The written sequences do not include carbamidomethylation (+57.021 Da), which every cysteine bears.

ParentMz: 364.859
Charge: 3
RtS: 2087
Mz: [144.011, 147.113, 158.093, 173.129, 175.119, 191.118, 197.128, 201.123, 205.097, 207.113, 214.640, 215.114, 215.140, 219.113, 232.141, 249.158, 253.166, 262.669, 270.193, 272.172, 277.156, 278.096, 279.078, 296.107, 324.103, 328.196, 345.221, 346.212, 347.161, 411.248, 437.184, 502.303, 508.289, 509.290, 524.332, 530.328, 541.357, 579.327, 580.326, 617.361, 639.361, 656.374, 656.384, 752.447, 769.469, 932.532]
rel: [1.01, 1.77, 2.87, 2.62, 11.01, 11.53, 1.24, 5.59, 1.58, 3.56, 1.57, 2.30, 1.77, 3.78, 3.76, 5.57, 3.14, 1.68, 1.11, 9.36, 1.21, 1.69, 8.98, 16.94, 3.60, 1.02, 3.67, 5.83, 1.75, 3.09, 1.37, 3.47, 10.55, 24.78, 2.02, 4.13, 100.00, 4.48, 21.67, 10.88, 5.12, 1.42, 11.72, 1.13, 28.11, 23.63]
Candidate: CYLDIRPR (prob. 99%)
Mods: only the fixed ones; Calculated monoisotopic mass: 1091.5546 Da; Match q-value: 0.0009; Protein: Fibrillin-1 (FBN1, P35555); Measured neutral mass: 1091.555 Da
What each peak is:
158.093: y1-NH3
175.119: y1
214.640: y3++
249.158: internal YL-CO
262.669: y4-NH3++
270.193: internal IR
272.172: y2
277.156: internal YL
296.107: a2
324.103: b2
411.248: y3-NH3
437.184: b3
524.332: y4-NH3
541.357: y4
639.361: y5-NH3
656.384: y5
752.447: y6-NH3
769.469: y6
932.532: y7

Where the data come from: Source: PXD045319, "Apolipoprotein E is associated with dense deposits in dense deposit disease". The specimen is from Homo sapiens. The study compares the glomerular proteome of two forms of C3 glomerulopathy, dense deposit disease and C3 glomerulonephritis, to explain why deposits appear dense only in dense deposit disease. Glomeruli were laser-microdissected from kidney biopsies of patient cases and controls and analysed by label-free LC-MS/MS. Experimental condition: material: laser-microdissected glomeruli (FFPE kidney biopsy); clinical group: C3 glomerulonephritis. Protease for the digest: trypsin.